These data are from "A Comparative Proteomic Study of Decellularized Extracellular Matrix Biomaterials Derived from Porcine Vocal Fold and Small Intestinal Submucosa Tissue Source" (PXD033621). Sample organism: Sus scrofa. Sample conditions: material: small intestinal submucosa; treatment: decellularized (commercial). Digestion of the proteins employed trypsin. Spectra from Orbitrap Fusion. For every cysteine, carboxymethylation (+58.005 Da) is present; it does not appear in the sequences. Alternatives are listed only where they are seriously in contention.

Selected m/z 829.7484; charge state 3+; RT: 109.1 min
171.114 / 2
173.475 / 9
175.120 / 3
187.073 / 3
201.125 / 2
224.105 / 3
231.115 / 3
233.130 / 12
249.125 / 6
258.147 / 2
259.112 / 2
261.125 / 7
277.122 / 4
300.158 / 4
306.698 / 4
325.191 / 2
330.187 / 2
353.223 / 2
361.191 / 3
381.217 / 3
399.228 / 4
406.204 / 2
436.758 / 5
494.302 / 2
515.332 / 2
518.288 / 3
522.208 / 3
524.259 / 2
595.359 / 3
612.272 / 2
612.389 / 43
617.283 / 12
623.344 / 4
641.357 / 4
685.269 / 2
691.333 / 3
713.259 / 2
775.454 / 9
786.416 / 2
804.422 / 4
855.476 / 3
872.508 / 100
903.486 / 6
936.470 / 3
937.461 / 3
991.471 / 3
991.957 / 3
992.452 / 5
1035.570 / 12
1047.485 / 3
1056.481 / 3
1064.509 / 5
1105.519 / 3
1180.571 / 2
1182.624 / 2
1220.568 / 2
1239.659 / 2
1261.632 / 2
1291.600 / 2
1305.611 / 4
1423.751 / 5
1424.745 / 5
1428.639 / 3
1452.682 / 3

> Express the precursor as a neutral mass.
In daltons, 2486.223, from (m/z − 1.00728) × 3.

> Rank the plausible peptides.
EGLVLEYVCPSGFYPYPVQIR, 0.99

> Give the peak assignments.
171.114  internal GL
175.120  y(1)
187.073  b(2)
233.130  internal YP-CO
261.125  internal YP
300.158  b(3)
306.698  y(5)^2+
325.191  internal PVQ
381.217  b(4)-H2O
399.228  b(4)
436.758  y(7)^2+
494.302  b(5)-H2O
515.332  y(4)
518.288  y(8)^2+
595.359  y(5)-NH3
612.389  y(5)
623.344  b(6)-H2O
641.357  b(6)
775.454  y(6)
786.416  b(7)-H2O
804.422  b(7)
855.476  y(7)-NH3
872.508  y(7)
903.486  b(8)
1035.570  y(8)
1064.509  b(9)
1239.659  y(10)
1305.611  b(12)
1423.751  y(12)
1424.745  y(12) isotope
1452.682  b(13)